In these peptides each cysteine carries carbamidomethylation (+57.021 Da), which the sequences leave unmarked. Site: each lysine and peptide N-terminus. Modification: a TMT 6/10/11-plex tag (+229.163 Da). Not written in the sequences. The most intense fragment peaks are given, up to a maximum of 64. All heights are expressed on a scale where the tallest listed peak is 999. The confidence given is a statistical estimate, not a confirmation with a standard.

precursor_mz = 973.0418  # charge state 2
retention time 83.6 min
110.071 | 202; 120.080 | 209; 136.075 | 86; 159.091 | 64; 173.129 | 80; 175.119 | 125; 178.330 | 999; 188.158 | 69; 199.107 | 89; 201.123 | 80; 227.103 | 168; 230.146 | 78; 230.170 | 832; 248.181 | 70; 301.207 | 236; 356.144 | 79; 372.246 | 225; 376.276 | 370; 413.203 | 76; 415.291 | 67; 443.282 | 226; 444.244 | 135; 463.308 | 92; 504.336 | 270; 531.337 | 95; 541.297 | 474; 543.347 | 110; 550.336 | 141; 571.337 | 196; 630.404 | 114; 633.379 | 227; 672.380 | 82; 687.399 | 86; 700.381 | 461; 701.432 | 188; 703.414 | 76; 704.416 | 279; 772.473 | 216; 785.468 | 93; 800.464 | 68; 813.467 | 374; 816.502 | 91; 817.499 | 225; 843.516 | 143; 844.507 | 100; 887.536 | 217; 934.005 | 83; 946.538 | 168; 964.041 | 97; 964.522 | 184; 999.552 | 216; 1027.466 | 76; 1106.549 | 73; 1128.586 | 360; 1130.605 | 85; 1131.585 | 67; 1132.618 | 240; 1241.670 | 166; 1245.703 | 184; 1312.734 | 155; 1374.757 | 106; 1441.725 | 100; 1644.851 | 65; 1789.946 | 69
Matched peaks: 376.276 = y_1 +K, 504.336 = y_2 +Q, 633.379 = y_3 +E, 704.416 = y_4 +A, 817.499 = y_5 +L, 946.538 = y_6 +E, 1132.618 = y_7 +W, 1245.703 = y_8 +L, 1374.757 = y_9 +E, 301.207 = b_1 +A, 372.246 = b_2 +A, 443.282 = b_3 +A, 571.337 = b_4 +Q, 700.381 = b_5 +E, 813.467 = b_6 +L, 999.552 = b_7 +W, 1128.586 = b_8 +E, 1241.670 = b_9 +L, 800.464 = y_5-NH3, 415.291 = a_3, 543.347 = a_4, 785.468 = a_6, 964.041 = prec-H2O++, 964.522 = prec-NH3++, 159.091 = imm W, 230.170 = tag ion
Candidate peptides:
#1 AAAQELWELAEQK: confident
Monoisotopic mass: 1944.0722 Da
Precursor error: -1.6 ppm
Backbone bonds with an ion: 12 of 12
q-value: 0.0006
Peptide ends: one end was not made by the enzyme

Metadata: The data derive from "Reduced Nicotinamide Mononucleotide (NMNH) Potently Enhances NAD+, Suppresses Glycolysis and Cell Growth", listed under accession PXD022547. The biological source of the sample is Homo sapiens. Recorded for this sample: material: cultured cells. Proteins were cut into peptides with trypsin. Data were collected with HCD fragmentation on Orbitrap Fusion Lumos.